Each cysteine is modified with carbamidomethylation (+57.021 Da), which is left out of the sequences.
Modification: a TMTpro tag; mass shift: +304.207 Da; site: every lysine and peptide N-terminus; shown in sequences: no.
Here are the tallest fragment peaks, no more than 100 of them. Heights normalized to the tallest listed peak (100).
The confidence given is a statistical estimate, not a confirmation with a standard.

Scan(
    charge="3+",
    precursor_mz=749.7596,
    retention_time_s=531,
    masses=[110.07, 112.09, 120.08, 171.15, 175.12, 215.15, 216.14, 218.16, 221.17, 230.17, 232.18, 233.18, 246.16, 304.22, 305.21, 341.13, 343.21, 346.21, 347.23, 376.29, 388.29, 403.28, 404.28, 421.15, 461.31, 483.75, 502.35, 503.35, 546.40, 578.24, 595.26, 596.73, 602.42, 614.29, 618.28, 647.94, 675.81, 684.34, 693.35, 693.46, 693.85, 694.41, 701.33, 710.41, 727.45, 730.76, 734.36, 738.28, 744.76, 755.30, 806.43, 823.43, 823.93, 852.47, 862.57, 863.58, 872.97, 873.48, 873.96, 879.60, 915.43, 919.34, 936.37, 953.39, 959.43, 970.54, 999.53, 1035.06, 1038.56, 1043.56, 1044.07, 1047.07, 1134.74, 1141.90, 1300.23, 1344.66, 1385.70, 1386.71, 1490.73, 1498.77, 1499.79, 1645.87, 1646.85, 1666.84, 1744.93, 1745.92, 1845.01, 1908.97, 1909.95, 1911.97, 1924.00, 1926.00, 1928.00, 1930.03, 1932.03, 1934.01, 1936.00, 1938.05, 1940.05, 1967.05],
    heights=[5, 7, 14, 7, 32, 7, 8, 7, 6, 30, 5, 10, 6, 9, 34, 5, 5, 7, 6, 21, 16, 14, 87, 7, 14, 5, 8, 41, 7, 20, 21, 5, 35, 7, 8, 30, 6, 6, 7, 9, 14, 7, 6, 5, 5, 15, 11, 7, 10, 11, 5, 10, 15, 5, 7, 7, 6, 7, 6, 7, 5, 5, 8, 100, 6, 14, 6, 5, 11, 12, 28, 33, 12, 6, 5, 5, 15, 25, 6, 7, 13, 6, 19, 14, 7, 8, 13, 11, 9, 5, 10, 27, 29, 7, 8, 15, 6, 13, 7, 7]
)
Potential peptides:
- VVVFIKPTCPYCR: 0.99
PTMs: only the fixed ones; Calculated monoisotopic mass: 2246.2565 Da; Precursor error: +0.2 ppm; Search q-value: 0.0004; Protein: Glutaredoxin-1 (GLRX, P35754); Protein's organism: Homo sapiens; Observed mass: 2246.257 Da
Fragment annotation: 112.09 is imm(R-17) | 120.08 is imm(F) | 175.12 is y1 | 305.21 is cleaved tag | 346.21 is internal VVF | 376.29 is a1 | 404.28 is b1 | 421.15 is internal CPY | 503.35 is b2 | 578.24 is y4-17 | 595.26 is y4 | 602.42 is b3 | 647.94 is b6^2 | 684.34 is y8-18^2 | 693.35 is y8^2 | 693.46 is internal FIK | 738.28 is y5-17 | 755.30 is y5 | 823.43 is y10^2 | 823.93 is y10^2 iso1 | 862.57 is b5 | 863.58 is b5 iso1 | 872.97 is y11^2 | 873.48 is y11^2 iso1 | 936.37 is y7-17 | 953.39 is y7 | 1385.70 is y8 | 1498.77 is y9 | 1645.87 is y10 | 1744.93 is y11

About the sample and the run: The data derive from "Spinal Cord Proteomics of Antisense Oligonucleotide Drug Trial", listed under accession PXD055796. The sample was obtained from Homo sapiens. The sample: run type: fraction series; material: spinal cord tissue; extract: high-pH reversed-phase peptide fraction; fraction: 60. Proteolysis: trypsin. The fragmentation method was HCD, and the measurements were made on Orbitrap Astral.